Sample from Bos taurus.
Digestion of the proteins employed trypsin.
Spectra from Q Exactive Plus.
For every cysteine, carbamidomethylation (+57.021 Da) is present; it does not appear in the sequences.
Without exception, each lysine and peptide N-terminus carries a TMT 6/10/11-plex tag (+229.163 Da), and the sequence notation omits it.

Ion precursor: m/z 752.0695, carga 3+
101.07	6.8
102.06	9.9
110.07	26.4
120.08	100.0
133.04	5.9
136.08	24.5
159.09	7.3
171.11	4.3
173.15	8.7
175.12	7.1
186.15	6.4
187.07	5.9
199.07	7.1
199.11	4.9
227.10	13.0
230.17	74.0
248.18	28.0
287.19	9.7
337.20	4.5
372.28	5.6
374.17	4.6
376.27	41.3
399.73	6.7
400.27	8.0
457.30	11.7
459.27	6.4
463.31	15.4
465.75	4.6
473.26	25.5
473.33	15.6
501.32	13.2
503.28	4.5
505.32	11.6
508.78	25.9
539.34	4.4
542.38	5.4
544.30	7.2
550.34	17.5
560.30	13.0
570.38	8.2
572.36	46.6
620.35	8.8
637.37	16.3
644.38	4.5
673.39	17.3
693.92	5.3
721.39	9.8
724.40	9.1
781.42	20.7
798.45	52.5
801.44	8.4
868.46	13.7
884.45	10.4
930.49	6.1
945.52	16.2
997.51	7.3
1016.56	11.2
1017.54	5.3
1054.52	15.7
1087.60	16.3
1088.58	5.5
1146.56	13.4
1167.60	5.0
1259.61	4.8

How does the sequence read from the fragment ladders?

Precursor m/z 752.0695 at 3+ works out to 2253.187 Da neutral mass.

Here is the y series, read from the C-terminus and starting from water plus a proton (19.018):
y1 376.27: +357.25 = K(+229.16)
y2 463.31: +87.04 = S
y3 550.34: +87.03 = S
y4 637.37: +87.03 = S
y5 724.40: +87.03 = S
y6 781.42: +57.02 = G
y7 868.46: +87.04 = S
y8 997.51: +129.05 = E
y9 1054.52: +57.01 = G
y10 1167.60: +113.08 = L/I
Gap between the last y ion and the whole peptide (MH+): 1086.59 = a gap, not read here

b series, N-terminal residue first, counted from a proton (1.007):
b 501.32: +500.31 = a gap, not read here
b 572.36: +71.04 = A
b 798.45: +226.09 = maybe E + P; order not shown
b 945.52: +147.07 = F
b 1016.56: +71.04 = A
b 1087.60: +71.04 = A

From these steps alone: <500.31>A<226.09>FAALGESGSSSSK. Leu and Ile weigh the same, so both are written L.

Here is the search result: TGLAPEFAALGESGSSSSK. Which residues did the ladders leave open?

Gap 500.31 -> (tmt)-TGL (500.316)
Gap 226.09 -> PE (226.095)
Total: 2253.189 Da calculated, 2253.187 Da from the precursor.

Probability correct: 99%
Assignments:
y1 376.27
y2 463.31
y3 550.34
y4 637.37
y5 724.40
y6 781.42
y7 868.46
y8 997.51
y9 1054.52
y10 1167.60
b3 501.32
b4 572.36
b6 798.45
b7 945.52
b8 1016.56
b9 1087.60
y4-17 620.35
a3 473.33
GL internal 171.11
GE internal 187.07
PE-28 internal 199.11
PE internal 227.10
PEF internal 374.17
Imm-E 102.06
Imm-F 120.08
cleaved tag 230.17